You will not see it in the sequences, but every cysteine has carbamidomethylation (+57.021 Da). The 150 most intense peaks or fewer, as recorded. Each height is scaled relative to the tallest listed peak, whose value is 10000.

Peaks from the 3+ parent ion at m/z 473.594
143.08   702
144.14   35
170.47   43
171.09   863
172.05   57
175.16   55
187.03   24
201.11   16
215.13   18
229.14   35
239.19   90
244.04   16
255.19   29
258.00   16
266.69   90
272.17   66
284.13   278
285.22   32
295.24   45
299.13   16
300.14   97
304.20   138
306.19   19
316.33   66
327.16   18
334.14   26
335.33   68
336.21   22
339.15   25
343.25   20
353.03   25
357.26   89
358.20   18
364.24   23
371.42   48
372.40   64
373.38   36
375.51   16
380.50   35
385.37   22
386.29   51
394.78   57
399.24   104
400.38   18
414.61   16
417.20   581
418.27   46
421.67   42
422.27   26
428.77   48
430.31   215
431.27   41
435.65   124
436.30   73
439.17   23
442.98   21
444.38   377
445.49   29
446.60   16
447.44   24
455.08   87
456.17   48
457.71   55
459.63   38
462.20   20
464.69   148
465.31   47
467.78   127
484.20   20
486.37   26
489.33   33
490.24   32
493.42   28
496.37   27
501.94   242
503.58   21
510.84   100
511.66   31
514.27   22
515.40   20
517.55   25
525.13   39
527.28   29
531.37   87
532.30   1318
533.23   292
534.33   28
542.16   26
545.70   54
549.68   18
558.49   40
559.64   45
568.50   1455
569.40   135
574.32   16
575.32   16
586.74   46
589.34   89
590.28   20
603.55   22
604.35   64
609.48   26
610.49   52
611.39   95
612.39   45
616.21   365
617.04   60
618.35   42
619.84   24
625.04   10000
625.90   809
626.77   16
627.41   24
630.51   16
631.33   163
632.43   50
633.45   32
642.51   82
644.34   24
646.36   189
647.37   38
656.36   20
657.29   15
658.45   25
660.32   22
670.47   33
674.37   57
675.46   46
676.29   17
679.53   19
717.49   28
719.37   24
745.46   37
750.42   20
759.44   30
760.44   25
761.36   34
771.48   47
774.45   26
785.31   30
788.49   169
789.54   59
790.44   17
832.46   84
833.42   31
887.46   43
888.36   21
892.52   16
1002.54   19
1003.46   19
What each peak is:
417.20,y3
532.30,y4
568.50,y9²⁺
625.04,y10²⁺
171.09,b2
284.13,b3
444.38,b8²⁺
143.08,a2
418.27,y3+i
533.23,y4+i
First choice: GILDKFNVDLER (0.99)
Mods: none
Molecular formula: C63H103N17O20
Calculated mass: 1417.7565 Da
Matched intensity: 68%
Bond coverage: 4 of 11
Source protein: FHA domain-containing protein (H641_03992, U1GJU4)
Protein positions: 2-13
Taxon: Cutibacterium granulosum
Neutral mass: 1417.760 Da
Stretches of unproven order: G1-I2, D4-V8, L10-R12

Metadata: The sample under study is from Cutibacterium granulosum DSM 20700. The peptides come from proteins digested with trypsin. Instrument: Orbitrap Fusion Lumos, CID. Expect fragment mass errors of up to 0.5 m/z.